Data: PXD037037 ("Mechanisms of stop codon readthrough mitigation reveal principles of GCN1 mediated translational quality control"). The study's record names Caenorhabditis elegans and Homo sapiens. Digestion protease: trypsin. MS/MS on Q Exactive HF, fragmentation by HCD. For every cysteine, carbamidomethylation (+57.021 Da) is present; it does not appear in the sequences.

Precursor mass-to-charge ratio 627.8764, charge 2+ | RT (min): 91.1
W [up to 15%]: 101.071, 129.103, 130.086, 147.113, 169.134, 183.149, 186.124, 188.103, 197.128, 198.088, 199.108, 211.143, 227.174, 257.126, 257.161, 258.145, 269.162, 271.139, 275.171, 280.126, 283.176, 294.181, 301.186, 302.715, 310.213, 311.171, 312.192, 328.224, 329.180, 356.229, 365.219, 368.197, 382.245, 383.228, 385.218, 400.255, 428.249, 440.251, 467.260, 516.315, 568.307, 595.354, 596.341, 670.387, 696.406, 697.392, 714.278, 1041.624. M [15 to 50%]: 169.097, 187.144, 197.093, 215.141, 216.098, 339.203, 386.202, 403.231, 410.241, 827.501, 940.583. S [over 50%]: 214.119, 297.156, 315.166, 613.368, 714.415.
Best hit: VNTLITPLQQK, 99%
PTMs: none; Calculated mass: 1253.7343 Da; Matched intensity: 89%; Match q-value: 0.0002; Measured neutral mass: 1253.738 Da
What each peak is:
ion	m/z
imm. Q	101.071
y1-H2O	129.103
y1-NH3	130.086
y1	147.113
int PL-CO	183.149
a2	186.124
int TL-CO	187.144
int NT-CO	188.103
b2-NH3	197.093
int TL-H2O	197.128
int NT-H2O	198.088
int TP	199.108
int PL	211.143
b2	214.119
int TL	215.141
int NT	216.098
int LI	227.174
int QQ	257.126
y2-H2O	257.161
y2-NH3	258.145
y2	275.171
int ITP-H2O	294.181
b3-H2O	297.156
int TLI-H2O	310.213
int NTL-H2O	311.171
int ITP	312.192
b3	315.166
int TLI	328.224
int NTL	329.180
int PLQ	339.203
y3-H2O	385.218
y3-NH3	386.202
a4	400.255
y3	403.231
b4-H2O	410.241
b4	428.249
int TPLQ	440.251
int PLQQ	467.260
y4	516.315
y5-NH3	596.341
y5	613.368
y6-H2O	696.406
y6-NH3	697.392
y6	714.415
y7	827.501
y8	940.583
y9	1041.624